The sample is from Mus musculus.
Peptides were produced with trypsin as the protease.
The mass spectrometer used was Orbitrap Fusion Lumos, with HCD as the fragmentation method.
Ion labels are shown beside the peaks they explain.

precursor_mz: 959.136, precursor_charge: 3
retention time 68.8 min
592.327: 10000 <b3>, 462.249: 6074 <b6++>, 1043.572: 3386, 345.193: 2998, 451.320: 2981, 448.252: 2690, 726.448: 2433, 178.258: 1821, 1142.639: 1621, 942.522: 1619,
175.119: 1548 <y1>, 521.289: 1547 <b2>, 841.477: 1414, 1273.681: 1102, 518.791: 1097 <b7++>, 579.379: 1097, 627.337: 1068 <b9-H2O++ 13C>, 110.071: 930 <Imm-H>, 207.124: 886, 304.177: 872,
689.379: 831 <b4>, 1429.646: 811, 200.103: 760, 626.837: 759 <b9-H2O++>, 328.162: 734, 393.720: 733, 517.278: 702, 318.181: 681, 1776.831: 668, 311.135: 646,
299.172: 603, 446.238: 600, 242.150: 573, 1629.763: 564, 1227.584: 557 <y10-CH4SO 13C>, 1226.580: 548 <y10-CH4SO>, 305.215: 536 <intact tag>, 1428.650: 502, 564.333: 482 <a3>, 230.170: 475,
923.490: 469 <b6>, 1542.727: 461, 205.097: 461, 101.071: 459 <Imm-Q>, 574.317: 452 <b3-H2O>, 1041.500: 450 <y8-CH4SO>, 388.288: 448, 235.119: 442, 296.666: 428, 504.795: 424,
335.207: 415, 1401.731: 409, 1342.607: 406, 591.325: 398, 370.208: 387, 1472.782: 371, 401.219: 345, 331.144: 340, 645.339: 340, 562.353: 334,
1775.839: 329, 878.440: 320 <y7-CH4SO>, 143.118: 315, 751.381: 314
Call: [TMTpro]-SEAPPHIFSISDNAYQYM[Oxidation]LTDR, probability 90%
PTMs: a TMTpro tag on the N-terminus and oxidation on M18
Chemical formula: C121[13C]7H192N30[15N]2O41S
Calculated monoisotopic mass: 2874.3819 Da
Share of listed intensity explained: 40%
Bonds covered: 6 of 21
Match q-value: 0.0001
Precursor neutral mass: 2874.386 Da